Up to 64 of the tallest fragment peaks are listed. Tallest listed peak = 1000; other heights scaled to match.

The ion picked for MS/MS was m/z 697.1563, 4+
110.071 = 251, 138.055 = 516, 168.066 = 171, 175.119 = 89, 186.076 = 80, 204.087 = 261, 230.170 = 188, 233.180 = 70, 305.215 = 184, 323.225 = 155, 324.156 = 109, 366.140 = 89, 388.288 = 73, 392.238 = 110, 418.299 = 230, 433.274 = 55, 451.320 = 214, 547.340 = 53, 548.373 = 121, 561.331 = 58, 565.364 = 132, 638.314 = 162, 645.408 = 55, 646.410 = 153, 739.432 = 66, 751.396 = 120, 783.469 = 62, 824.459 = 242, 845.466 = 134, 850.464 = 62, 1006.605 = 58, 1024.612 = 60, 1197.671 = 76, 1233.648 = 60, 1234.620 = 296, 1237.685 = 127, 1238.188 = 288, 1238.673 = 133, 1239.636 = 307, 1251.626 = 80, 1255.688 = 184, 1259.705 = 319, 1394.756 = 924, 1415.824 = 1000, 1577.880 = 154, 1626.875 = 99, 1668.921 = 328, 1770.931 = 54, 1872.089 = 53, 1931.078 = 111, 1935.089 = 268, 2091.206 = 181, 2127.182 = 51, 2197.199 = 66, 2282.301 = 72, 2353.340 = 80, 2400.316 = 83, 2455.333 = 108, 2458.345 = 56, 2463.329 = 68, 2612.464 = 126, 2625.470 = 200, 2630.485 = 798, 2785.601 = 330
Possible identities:
* [TMTpro]-QAGPASVPLRTEDEFK[TMTpro]K[TMTpro] 90%
Modifications: a TMTpro tag on the N-terminus, a TMTpro tag on K16 and a TMTpro tag on K17; Formula: C106[13C]21H208N26[15N]6O36; Calculated monoisotopic mass: 2784.5956 Da; Explained intensity: 10%; Bond coverage: 5 of 16; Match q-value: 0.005; Protein match: Protein disulfide-isomerase A3 (Pdia3, P11598); Protein positions: 131-147; Protein's organism: Rattus norvegicus; Observed mass: 2784.596 Da; Order not fixed by the main ion series: P4-D13, E14-K16
What each peak is:
* 2785.60 = prec
* 451.32 = y1
* 305.22 = intact tag
* 1626.88 = b13
* 2353.34 = y16
* 2282.30 = y15
* 561.33 = b3
* 433.27 = b1

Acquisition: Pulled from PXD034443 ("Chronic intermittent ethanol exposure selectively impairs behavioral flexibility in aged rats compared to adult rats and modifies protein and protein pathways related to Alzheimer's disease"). Sample organism: Rattus norvegicus. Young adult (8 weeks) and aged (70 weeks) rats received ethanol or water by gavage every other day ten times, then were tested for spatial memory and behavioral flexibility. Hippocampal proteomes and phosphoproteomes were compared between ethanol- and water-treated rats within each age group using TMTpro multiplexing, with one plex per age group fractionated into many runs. Recorded for this sample: material: hippocampus; time: young adult (8 weeks old at start); tmt mix: ethanol gavage and water gavage rats; fraction: 4. Digestion: trypsin. MS instrument: Q Exactive HF.